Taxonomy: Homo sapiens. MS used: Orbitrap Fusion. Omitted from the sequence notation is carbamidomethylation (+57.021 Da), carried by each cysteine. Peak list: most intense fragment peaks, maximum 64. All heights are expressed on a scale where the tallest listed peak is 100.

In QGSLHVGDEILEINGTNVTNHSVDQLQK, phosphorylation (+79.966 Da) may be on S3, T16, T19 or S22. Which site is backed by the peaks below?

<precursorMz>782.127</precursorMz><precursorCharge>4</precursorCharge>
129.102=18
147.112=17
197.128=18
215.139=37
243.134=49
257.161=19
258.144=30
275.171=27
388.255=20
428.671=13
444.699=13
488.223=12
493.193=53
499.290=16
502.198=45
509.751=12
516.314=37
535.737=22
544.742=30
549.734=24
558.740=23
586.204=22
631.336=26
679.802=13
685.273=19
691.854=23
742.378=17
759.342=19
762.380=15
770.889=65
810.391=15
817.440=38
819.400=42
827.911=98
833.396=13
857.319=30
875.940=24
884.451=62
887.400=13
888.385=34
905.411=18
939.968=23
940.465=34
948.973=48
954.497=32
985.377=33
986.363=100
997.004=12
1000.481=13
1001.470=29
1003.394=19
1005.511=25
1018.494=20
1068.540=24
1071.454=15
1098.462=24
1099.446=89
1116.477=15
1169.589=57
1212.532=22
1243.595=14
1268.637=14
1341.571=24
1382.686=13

Ion(s) y14 2+ at 770.889, y15 2+ at 827.911 and y16 2+ at 884.451: match for S3, no match for T16. Localization to S3 is in line with y14 2+ at 770.889, y15 2+ at 827.911 and y16 2+ at 884.451; localization to T19 is not. Localization to S3 is in line with y14 2+ at 770.889, y15 2+ at 827.911 and y16 2+ at 884.451; localization to S22 is not. Site: S3. Peptide: QGS[+79.9663]LHVGDEILEINGTNVTNHSVDQLQK.

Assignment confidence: very high, 99%
Peaks accounted for:
* 147.112 = y1
* 275.171 = y2
* 388.255 = y3
* 516.314 = y4
* 631.336 = y5
* 817.440 = y7
* 954.497 = y8
* 1068.540 = y9
* 1169.589 = y10
* 691.854 = y12 2+
* 742.378 = y13 2+
* 770.889 = y14 2+
* 827.911 = y15 2+
* 884.451 = y16 2+
* 948.973 = y17 2+
* 1005.511 = y18 2+
* 1003.394 = b9
* 502.198 = b9 2+
* 1116.477 = b10
* 558.740 = b10 2+
* 679.802 = b12 2+
* 129.102 = y1-H2O
* 257.161 = y2-H2O
* 258.144 = y2-NH3
* 499.290 = y4-NH3
* 762.380 = y14-NH3 2+
* 819.400 = y15-NH3 2+
* 875.940 = y16-NH3 2+
* 939.968 = y17-H2O 2+
* 940.465 = y17-NH3 2+
* 997.004 = y18-NH3 2+
* 586.204 = b5-NH3
* 685.273 = b6-NH3
* 857.319 = b8-NH3
* 428.671 = b8-H2O 2+
* 905.411 = b9-H3PO4
* 985.377 = b9-H2O
* 986.363 = b9-NH3
* 493.193 = b9-H2O 2+
* 1018.494 = b10-H3PO4
* 1098.462 = b10-H2O
* 1099.446 = b10-NH3
* 509.751 = b10-H3PO4 2+
* 549.734 = b10-H2O 2+
* 1212.532 = b11-NH3
* 1341.571 = b12-NH3
* 215.139 = int. EI-CO
* 243.134 = int. EI